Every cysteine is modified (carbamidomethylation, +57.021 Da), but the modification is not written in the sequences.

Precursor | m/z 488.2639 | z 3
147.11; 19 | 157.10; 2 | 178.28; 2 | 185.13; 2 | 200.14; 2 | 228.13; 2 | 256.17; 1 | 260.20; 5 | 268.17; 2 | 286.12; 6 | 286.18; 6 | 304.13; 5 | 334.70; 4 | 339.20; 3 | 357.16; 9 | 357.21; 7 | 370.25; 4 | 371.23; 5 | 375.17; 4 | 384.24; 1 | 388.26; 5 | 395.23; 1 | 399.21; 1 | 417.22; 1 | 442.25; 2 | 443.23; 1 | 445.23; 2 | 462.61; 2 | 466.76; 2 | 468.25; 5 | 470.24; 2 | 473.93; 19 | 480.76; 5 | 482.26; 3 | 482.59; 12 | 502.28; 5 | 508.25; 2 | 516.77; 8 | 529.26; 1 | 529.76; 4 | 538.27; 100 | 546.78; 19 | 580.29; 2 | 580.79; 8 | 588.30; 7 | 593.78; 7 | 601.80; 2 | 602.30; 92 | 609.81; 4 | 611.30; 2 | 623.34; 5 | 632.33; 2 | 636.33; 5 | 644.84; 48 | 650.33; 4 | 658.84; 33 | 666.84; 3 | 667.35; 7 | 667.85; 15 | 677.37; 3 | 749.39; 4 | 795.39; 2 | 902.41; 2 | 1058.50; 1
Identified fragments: 147.11 (y1 +K) | 260.20 (y2 +L) | 388.26 (y3 +Q) | 632.33 (y5 +ED) | 795.39 (y6 +Y) | 157.10 (b1 +[Carbamyl]-L) | 228.13 (b2 +A) | 384.24 (b3 +R) | 334.70 (b5++ +QR) | 480.76 (b7++ +YE) | 538.27 (b8++ +D) | 602.30 (b9++ +Q) | 658.84 (b10++ +L) | 370.25 (y3-H2O) | 371.23 (y3-NH3) | 609.81 (y9-NH3++) | 644.84 (y10-H2O++) | 1058.50 (b8-NH3) | 529.26 (b8-H2O++) | 529.76 (b8-NH3++) | 593.78 (b9-NH3++) | 650.33 (b10-NH3++) | 200.14 (a2) | 482.26 (p-H2O+++) | 482.59 (p-NH3+++)
Peptide call: [Carbamyl]-LARQRYEDQLK (good)
Mods: carbamylation on the N-terminus; Formula: C62H103N21O20; Precursor error: +0.7 ppm; Bond coverage: 9 of 10; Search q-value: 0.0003; Observed mass: 1461.770 Da

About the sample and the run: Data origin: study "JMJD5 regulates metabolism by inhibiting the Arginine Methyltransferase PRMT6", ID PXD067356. The study covers Homo sapiens and Mus musculus. The enzyme used for digestion was trypsin. Fragmentation: HCD; instrument: Orbitrap Fusion Lumos.